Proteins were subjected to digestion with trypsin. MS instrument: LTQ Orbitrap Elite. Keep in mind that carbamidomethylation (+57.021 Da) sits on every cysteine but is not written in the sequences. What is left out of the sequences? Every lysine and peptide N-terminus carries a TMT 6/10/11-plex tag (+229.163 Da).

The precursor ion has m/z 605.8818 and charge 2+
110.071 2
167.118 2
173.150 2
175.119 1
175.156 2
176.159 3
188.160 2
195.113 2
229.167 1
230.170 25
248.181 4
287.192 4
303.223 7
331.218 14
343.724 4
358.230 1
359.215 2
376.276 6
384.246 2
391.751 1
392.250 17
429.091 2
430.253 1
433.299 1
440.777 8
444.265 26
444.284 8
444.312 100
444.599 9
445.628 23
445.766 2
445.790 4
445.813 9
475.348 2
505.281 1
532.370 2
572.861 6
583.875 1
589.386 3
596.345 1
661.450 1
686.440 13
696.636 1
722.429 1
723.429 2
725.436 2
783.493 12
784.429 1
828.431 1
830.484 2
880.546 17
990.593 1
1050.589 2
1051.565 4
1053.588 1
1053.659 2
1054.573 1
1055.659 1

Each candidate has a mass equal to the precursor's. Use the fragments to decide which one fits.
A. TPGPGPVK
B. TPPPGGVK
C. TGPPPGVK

Candidate B: TPPPGGVK.

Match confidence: 0.99
Fragment annotation:
tag ion 230.170
y7 880.546
y6^2 392.250
b1 331.218
y5 686.440
y6 783.493
y7^2 440.777
a1 303.223
y1 376.276
y5^2 343.724
y4 589.386
y3 532.370
y2 475.348
internal-PPPGGV 505.281